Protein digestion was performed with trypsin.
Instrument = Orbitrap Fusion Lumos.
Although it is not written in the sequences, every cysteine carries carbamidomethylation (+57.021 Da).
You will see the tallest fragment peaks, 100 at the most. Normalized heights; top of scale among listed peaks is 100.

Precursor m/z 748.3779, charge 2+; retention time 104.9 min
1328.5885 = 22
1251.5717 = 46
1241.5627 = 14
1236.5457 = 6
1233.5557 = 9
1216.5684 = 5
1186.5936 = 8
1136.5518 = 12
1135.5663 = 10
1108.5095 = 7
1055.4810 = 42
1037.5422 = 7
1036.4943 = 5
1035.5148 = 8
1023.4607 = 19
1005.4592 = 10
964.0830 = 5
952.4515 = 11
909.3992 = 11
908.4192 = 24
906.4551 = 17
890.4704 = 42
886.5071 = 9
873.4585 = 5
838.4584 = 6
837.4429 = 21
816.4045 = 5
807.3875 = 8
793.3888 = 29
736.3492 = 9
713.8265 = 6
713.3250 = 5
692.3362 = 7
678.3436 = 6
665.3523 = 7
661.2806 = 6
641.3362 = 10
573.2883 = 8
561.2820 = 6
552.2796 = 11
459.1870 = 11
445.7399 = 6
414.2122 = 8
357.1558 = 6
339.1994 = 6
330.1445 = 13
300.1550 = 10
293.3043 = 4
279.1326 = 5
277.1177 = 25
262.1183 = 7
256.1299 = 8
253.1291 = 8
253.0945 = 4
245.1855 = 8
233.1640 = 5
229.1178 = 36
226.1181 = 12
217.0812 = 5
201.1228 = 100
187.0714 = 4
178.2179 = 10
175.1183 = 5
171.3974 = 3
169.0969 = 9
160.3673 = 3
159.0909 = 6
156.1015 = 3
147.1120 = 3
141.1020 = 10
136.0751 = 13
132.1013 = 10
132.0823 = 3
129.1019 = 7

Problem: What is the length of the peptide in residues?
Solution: Its length is 13 residues.

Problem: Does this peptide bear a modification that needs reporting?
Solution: No, none to report.

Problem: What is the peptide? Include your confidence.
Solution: DIADTYKVETDII 0.99

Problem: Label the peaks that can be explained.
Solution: y1 (132.1013); imm(Y) (136.0751); a2 (201.1228); b2 (229.1178); y2 (245.1855); b3 (300.1550); b6-H2O (661.2806); b7 (807.3875); b8 (906.4551); b10 (1136.5518); b11-H2O (1233.5557); b11 (1251.5717)

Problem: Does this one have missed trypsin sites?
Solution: The peptide has 1, after K7.